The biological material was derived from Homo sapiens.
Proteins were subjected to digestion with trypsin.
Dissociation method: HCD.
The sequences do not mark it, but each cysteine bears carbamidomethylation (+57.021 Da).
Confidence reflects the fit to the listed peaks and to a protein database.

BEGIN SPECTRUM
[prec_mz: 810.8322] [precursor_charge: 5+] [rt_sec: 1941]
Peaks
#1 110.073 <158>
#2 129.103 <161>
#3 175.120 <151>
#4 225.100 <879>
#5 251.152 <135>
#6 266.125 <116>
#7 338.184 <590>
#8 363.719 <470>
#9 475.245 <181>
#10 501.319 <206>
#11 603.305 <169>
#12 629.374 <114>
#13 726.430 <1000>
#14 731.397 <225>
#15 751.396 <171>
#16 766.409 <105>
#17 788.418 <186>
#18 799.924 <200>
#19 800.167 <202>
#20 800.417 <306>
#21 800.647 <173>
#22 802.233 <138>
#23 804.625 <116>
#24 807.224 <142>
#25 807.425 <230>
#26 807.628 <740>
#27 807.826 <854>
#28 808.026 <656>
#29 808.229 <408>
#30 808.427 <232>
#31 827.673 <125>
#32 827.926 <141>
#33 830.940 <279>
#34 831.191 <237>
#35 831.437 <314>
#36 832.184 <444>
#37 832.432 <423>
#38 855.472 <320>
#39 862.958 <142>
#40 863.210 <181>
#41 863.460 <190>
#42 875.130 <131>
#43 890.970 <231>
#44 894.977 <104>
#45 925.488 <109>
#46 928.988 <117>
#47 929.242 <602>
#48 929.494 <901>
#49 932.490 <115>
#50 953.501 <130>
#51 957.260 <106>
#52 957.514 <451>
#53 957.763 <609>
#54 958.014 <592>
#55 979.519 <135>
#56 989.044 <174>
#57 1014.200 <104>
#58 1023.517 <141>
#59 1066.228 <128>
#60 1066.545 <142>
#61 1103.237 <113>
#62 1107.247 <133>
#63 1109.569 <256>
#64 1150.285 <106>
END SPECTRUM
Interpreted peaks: {"175.12": "y(1)", "501.32": "y(4)", "629.37": "y(5)", "726.43": "y(6)", "363.72": "y(6)++", "855.47": "y(7)", "932.49": "y(15)++", "989.04": "y(16)++", "979.52": "y(23)+++", "1107.25": "y(27)+++", "225.10": "b(2)", "338.18": "b(3)", "475.25": "b(4)", "603.31": "b(5)", "731.40": "b(6)", "807.22": "parent-H2O^5", "807.43": "parent-NH3^5", "110.07": "imm. H", "807.63": "parent-NH3^5 iso1", "807.83": "parent-NH3^5 iso2", "808.03": "parent-NH3^5 iso3"}
Plausible peptides: {"SHLHQKPGQTWKNKEHHLSDREFVFKEPQQVVR": 0.90}
Modified residues: none; Chemical formula: C181H277N57O50; Calculated monoisotopic mass: 4049.0885 Da; Cleavages seen: 13 of 32; From protein: Alpha-ketoglutarate-dependent dioxygenase alkB homolog 3 (ALKBH3, Q96Q83); Protein positions: 32-64; Organism: Homo sapiens; Order taken from the database: S1-H2, P7-T10, W11-H17, S19-K26, Q30-V32